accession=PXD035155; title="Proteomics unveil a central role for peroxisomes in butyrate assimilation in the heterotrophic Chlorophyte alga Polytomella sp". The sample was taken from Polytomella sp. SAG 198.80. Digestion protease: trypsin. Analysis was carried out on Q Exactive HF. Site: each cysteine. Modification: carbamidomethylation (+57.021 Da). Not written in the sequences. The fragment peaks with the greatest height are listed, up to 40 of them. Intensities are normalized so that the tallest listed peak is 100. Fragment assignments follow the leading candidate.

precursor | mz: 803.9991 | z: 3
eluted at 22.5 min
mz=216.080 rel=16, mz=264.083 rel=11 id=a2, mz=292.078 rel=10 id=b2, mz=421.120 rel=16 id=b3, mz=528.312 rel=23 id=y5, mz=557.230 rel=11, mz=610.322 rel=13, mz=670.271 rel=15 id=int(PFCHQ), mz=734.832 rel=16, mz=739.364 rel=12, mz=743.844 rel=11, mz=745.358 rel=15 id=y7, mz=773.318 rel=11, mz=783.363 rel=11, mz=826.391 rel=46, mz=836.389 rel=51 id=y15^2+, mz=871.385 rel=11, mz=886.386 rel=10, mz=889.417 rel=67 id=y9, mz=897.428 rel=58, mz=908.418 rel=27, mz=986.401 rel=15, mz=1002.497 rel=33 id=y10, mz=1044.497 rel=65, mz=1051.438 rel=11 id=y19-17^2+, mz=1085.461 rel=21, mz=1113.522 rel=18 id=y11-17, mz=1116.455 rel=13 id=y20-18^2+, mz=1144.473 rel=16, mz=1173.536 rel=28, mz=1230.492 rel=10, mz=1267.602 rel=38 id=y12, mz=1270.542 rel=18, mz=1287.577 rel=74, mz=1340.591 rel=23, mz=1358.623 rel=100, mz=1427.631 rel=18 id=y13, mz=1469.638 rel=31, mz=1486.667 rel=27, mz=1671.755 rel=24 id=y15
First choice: CMECGTPFCHQIGSGCPLGNK
Estimated probability: 90%
Molecular formula: C97H152N30O32S5 | Calculated mass: 2408.9792 Da | Intensity explained: 35% | Order not fixed by the main ion series: C1-M2, C4-T6, P7-F8, H10-Q11, G13-S14, G15-C16, P17-K21